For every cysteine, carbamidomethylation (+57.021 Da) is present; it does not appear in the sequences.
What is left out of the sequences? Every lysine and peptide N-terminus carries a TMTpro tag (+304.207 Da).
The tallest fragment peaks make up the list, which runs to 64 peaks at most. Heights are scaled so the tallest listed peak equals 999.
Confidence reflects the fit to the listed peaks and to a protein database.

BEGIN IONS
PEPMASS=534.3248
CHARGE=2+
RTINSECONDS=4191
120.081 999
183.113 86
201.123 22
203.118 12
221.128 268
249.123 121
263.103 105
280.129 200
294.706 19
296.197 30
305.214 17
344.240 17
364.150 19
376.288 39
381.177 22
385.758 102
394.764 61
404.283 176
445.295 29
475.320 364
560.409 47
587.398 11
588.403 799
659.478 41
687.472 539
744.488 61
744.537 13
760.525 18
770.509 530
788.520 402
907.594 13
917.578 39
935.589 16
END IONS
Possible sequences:
1. VALVTFN	99%
Mods: only the fixed ones; Mass error: +0.3 ppm; Share of listed intensity explained: 93%; Cleavages seen: 6 of 6; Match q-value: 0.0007; Protein's organism: Mus musculus; Observed mass: 1066.635 Da; Cleavage: one end was not made by the enzyme
What each peak is: 280.13 (y2), 381.18 (y3), 404.28 (b1), 475.32 (b2), 588.40 (b3), 687.47 (b4), 788.52 (b5), 935.59 (b6), 263.10 (y2-NH3), 364.15 (y3-NH3), 770.51 (b5-H2O), 917.58 (b6-H2O), 376.29 (a1), 560.41 (a3), 659.48 (a4), 760.53 (a5), 907.59 (a6), 183.11 (internal VT-H2O), 201.12 (internal VT), 221.13 (internal TF-CO), 249.12 (internal TF), 120.08 (F immonium), 305.21 (whole tag)

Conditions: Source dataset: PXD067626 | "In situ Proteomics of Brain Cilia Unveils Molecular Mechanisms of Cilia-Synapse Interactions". Sample organism: Mus musculus. Sample details: extract: streptavidin-enriched biotinylated proteins; fraction: fraction 9. Digestion protease: trypsin. The technique used to fragment the peptides was HCD.